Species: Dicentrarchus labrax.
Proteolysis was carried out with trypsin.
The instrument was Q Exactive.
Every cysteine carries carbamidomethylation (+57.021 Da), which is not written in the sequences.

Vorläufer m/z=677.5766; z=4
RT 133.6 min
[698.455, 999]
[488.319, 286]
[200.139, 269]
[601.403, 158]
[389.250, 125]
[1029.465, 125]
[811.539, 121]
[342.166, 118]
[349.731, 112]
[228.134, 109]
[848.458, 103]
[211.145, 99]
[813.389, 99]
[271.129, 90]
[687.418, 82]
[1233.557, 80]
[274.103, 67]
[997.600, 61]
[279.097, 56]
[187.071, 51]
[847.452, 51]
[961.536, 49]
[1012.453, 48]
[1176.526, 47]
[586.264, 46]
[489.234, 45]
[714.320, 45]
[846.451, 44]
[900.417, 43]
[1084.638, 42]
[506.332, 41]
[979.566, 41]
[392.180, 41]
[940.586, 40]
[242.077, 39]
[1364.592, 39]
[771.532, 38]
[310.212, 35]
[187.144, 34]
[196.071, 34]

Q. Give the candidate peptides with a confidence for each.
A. NIFSHDVSEFGMDGSSGELPLVTIR (0.90)

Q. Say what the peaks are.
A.
int. GE 187.071
a2 200.139
int. LP 211.145
b2 228.134
int. SGE 274.103
int. PLV 310.212
y6++ 349.731
y3 389.250
y4 488.319
y5 601.403
y6 698.455
b6 714.320
y7 811.539
b7 813.389
b8 900.417
y8 940.586
y9 997.600
b9 1029.465
y10 1084.638
b10 1176.526
b11 1233.557
b12 1364.592

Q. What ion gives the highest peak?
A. The ion y6 gives the peak at m/z 698.455; it corresponds to the last 6 residues (PLVTIR), charge 1+.

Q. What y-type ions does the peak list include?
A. y3, y4, y5, y6, y7, y8, y9 and y10.

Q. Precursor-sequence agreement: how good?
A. -6.9 ppm, based on a calculated m/z of 677.5813.

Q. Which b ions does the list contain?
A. b2, b6, b7, b8, b9, b10, b11 and b12.